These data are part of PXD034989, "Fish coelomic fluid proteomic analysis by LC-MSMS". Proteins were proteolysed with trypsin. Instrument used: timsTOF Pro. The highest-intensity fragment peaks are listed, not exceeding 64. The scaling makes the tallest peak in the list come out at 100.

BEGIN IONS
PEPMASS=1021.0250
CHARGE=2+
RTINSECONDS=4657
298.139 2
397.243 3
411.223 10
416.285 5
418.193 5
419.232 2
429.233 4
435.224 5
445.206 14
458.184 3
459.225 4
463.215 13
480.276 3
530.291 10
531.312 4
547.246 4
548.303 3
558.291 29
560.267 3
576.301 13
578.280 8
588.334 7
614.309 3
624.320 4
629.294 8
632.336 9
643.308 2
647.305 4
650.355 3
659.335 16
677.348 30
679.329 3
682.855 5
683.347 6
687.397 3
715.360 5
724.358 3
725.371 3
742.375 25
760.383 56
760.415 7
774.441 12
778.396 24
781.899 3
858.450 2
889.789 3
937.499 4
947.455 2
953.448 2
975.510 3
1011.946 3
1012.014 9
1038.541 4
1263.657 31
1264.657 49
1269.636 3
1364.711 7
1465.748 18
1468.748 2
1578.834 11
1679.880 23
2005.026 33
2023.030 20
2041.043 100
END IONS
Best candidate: FDVTLTTPQTYSVGDVGLK (99%)
Mods: none
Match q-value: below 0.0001
From protein: Alpha-2-macroglobulin-like protein 1 (LOC113048797, A0A6P6K2M8)
Location: 226-244
Measured neutral mass: 2040.035 Da
Interpreted peaks: 416.285 y4 | 531.312 y5 | 588.334 y6 | 687.397 y7 | 774.441 y8 | 937.499 y9 | 1038.541 y10 | 1263.657 y12 | 632.336 y12²⁺ | 1364.711 y13 | 682.855 y13²⁺ | 1465.748 y14 | 1578.834 y15 | 1679.880 y16 | 463.215 b4 | 576.301 b5 | 677.348 b6 | 778.396 b7 | 445.206 b4-H2O | 558.291 b5-H2O | 659.335 b6-H2O | 760.383 b7-H2O | 435.224 a4 | 548.303 a5 | 1012.014 p-H2O²⁺ | 2041.043 p | 429.233 internal-DVTL